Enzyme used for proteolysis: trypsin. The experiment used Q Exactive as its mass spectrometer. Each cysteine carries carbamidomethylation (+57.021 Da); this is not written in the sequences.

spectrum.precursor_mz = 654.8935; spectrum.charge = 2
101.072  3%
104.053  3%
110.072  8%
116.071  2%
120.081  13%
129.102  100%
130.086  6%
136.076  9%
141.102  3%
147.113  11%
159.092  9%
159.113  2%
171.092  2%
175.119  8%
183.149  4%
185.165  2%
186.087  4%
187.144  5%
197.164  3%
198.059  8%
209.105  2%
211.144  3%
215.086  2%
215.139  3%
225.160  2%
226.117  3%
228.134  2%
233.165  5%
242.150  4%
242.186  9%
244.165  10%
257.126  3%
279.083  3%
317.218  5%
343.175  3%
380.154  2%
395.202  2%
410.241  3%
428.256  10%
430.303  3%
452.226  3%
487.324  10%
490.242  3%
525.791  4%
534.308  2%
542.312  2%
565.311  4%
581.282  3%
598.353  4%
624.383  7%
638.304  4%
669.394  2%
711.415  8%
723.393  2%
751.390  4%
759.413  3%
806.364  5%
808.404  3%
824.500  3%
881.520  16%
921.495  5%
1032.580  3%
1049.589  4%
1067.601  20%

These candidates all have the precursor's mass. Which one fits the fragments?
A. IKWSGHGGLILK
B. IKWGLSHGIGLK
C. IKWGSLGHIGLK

IKWGLSHGIGLK, candidate B. Number of matched b and y ions: 7 for A, 13 for B and 11 for C.

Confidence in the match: 0.99
Fragment ions: imm(H) 110.072 | y(1)-H2O 129.102 | y(1)-NH3 130.086 | y(1) 147.113 | imm(W) 159.092 | b(2)-NH3 225.160 | GIG internal 228.134 | b(2) 242.186 | y(3) 317.218 | GLSH internal 395.202 | y(4) 430.303 | y(5) 487.324 | y(10)-NH3++ 525.791 | y(10)++ 534.308 | y(11)++ 598.353 | y(6) 624.383 | y(7) 711.415 | y(8) 824.500 | y(9) 881.520 | b(10) 1049.589 | y(10) 1067.601